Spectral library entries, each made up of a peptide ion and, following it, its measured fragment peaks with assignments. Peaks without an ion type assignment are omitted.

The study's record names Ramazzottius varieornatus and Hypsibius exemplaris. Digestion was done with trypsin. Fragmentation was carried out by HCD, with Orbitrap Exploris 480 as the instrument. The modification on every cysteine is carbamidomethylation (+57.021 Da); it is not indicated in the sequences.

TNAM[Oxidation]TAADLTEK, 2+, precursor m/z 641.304
• 147.113 → 13 "y1",
• 158.092 → 6 "internal NA-CO",
• 186.087 → 4 "internal NA",
• 188.103 → 10 "a2",
• 198.088 → 7 "b2-H2O",
• 199.071 → 10 "b2-NH3",
• 216.098 → 94 "b2",
• 219.080 → 11 "internal AM[Oxidation]",
• 249.090 → 5 "internal M[Oxidation]T",
• 258.145 → 7 "y2-H2O",
• 269.124 → 12 "b3-H2O",
• 270.108 → 14 "b3-NH3",
• 276.156 → 11 "y2",
• 287.135 → 48 "b3",
• 302.117 → 3 "internal AM[Oxidation]T-H2O",
• 320.127 → 5 "internal AM[Oxidation]T",
• 333.123 → 5 "internal NAM[Oxidation]",
• 377.204 → 25 "y3",
• 417.143 → 7 "b4-NH3",
• 434.169 → 11 "b4",
• 466.240 → 5 "y9-CH4SO++",
• 489.237 → 8 "y9-H2O++",
• 490.287 → 21 "y4",
• 498.244 → 6 "y9++",
• 524.753 → 9 "y10-H2O++",
• 533.754 → 4 "y10++",
• 605.315 → 20 "y5",
• 609.307 → 4 "parent-CH4SO++",
• 632.300 → 5 "parent-H2O++",
• 632.792 → 3 "parent-NH3++",
• 676.351 → 45 "y6",
• 747.390 → 55 "y7",
• 830.428 → 19 "y8-H2O",
• 831.418 → 5 "y8-NH3",
• 848.436 → 100 "y8",
• 931.473 → 26 "y9-CH4SO",
• 977.461 → 9 "y9-H2O",
• 995.473 → 39 "y9",
• 1002.512 → 34 "y10-CH4SO",
• 1048.497 → 5 "y10-H2O",
• 1066.508 → 42 "y10"
Certainty: almost certain, 99%